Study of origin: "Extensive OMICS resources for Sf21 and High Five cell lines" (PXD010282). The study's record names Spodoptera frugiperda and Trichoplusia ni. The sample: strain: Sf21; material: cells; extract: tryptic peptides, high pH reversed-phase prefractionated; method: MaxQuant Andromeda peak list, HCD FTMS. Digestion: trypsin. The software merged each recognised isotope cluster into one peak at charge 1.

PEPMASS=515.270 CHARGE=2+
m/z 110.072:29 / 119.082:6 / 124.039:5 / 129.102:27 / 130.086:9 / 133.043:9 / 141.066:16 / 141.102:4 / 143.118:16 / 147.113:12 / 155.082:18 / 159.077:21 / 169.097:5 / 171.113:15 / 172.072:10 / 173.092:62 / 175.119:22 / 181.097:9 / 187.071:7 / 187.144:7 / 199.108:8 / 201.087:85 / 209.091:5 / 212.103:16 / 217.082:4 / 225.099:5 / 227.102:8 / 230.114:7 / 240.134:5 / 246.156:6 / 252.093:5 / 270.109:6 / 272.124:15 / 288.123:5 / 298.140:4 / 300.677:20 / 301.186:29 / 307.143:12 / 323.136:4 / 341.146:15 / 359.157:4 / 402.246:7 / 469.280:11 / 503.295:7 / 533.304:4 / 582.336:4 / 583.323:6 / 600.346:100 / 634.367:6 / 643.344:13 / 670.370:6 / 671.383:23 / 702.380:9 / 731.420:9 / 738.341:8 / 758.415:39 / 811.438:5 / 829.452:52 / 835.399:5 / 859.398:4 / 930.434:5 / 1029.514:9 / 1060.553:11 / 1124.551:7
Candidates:
1) AEASAPTGVAR - 99%
Modified residues: none | Molecular formula: C42H72N14O16 | Theoretical neutral mass: 1028.5251 Da | Intensity explained: 64% | Backbone bonds with an ion: 8 of 10 | Measured neutral mass: 1028.525 Da | Specificity: one end was not made by the enzyme | Residues whose order the peaks leave open: A1-E2, G8-V9
Peak identities:
141.066 int AS-H2O
141.102 int AP-CO
143.118 int VA-CO
159.077 int AS
169.097 int AP
171.113 int VA
173.092 a2
175.119 y1
181.097 int PT-H2O
199.108 int PT
201.087 b2
212.103 int ASA-H2O
230.114 int ASA
246.156 y2
272.124 b3
300.677 y6^2
341.146 b4-H2O
359.157 b4
402.246 y4
503.295 y5
582.336 y6-H2O
583.323 y6-NH3
600.346 y6
671.383 y7
758.415 y8
811.438 y9-H2O
829.452 y9